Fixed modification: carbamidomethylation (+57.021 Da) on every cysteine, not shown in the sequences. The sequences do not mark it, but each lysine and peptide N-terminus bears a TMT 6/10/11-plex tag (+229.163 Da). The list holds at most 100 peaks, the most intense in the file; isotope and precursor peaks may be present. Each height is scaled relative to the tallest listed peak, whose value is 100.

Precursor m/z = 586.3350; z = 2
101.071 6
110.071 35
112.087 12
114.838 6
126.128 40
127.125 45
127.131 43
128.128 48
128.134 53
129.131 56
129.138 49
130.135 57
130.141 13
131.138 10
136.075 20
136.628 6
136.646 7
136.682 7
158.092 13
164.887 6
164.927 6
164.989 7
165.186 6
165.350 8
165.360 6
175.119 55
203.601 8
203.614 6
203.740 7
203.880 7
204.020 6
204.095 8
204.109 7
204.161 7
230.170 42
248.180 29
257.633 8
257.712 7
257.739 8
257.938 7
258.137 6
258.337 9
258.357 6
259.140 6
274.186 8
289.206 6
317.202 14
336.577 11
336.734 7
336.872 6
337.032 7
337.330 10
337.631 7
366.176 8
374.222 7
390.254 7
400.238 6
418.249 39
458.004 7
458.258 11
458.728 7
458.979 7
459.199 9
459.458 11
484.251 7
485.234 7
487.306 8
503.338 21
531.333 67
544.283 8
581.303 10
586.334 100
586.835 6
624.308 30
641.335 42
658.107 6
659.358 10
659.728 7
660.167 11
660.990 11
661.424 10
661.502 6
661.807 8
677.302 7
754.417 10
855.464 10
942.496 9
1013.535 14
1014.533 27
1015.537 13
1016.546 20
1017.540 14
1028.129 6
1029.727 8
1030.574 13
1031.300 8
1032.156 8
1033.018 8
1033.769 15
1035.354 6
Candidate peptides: {"STLPPGNTR": "confident"}
Modifications: only the fixed ones; Calculated mass: 1170.6560 Da; Backbone bonds with an ion: 5 of 8; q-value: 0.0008; From protein: Negative regulator of P-body association (Nbdy, A0A0N4SUI7); Location: 11-19; Species: Mus musculus; Neutral mass: 1170.655 Da
Peak assignments: y1 = 175.119 | y5 = 544.283 | y6 = 641.335 | y7 = 754.417 | y8 = 855.464 | b1 = 317.202 | b2 = 418.249 | b3 = 531.333 | y1-NH3 = 158.092 | y6-NH3 = 624.308 | b2-H2O = 400.238 | a1 = 289.206 | a2 = 390.254 | a3 = 503.338 | precursor++ = 586.334 | internal-PPGN = 366.176 | imm R-NH3 = 112.087 | cleaved tag = 230.170 | reporter = 126.128 | reporter = 127.125 | reporter = 127.131 | reporter = 128.128 | reporter = 128.134 | reporter = 129.131 | reporter = 129.138 | reporter = 130.135 | reporter = 130.141 | reporter = 131.138 | precursor++ 13C = 586.835

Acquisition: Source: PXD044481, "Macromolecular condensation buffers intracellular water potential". The biological source of the sample is Mus musculus. Cleaved with trypsin. The mass spectrometer used was Q Exactive, with HCD as the fragmentation method.